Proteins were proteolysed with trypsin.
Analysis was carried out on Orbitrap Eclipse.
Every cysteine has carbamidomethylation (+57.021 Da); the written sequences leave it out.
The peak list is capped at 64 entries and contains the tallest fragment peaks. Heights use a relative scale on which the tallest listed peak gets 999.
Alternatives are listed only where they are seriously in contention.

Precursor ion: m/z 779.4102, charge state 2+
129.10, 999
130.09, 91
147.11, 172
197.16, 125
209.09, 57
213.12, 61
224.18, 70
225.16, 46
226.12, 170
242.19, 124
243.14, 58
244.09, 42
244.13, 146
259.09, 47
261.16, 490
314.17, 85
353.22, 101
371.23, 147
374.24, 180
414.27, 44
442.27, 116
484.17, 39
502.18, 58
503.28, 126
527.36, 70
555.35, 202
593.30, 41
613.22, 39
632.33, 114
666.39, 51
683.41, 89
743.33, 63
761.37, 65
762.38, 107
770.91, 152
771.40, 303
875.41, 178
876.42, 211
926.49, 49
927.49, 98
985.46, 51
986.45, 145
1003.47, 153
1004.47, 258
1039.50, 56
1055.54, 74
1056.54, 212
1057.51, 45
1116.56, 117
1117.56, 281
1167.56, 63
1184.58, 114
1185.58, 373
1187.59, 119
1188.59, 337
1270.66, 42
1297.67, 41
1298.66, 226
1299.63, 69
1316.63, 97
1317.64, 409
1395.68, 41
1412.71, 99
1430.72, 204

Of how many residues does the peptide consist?
It contains 13 residues.

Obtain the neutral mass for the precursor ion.
Result 1556.806 Da; calc: (m/z − 1.00728) × 2.

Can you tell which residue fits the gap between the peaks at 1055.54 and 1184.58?
Measured gap 129.04 versus residue mass 129.04: a match to glutamate (E).

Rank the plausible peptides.
KLEALQNEEELNK (confidence 99%)

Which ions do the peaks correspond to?
| m/z | ion |
|---|---|
| 129.10 | y1-H2O+ |
| 261.16 | y2+ |
| 555.35 | b5+ |
| 374.24 | y3+ |
| 875.41 | y7+ |
| 147.11 | y1+ |
| 1003.47 | y8+ |
| 371.23 | b3+ |
| 244.13 | y2-NH3+ |
| 986.45 | y8-NH3+ |
| 503.28 | y4+ |
| 242.19 | b2+ |
| 1187.59 | y10+ |
| 1116.56 | y9+ |
| 442.27 | b4+ |
| 1184.58 | b10+ |
| 632.33 | y5+ |
| 353.22 | b3-H2O+ |
| 1316.63 | y11+ |
| 130.09 | y1-NH3+ |
| 683.41 | b6+ |
| 314.17 | int. LEA |
| 1055.54 | b9+ |
| 527.36 | a5+ |
| 224.18 | b2-H2O+ |
| 761.37 | y6+ |
| 1167.56 | b10-NH3+ |
| 502.18 | int. NEEE |
| 985.46 | y8-H2O+ |
| 666.39 | b6-NH3+ |
| 926.49 | b8+ |
| 259.09 | int. EE |
| 225.16 | b2-NH3+ |
| 414.27 | a4+ |
| 244.09 | int. NE |
| 1297.67 | b11+ |

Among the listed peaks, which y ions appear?
y1, y2, y3, y4, y5, y6, y7, y8, y9, y10 and y11.

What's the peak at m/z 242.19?
The peak at m/z 242.19 is assigned to b2+, which represents the first 2 residues (KL), charge 1+.

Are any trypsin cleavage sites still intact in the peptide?
1 left uncut: after K1.

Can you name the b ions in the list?
b2, b3, b4, b5, b6, b8, b9, b10 and b11.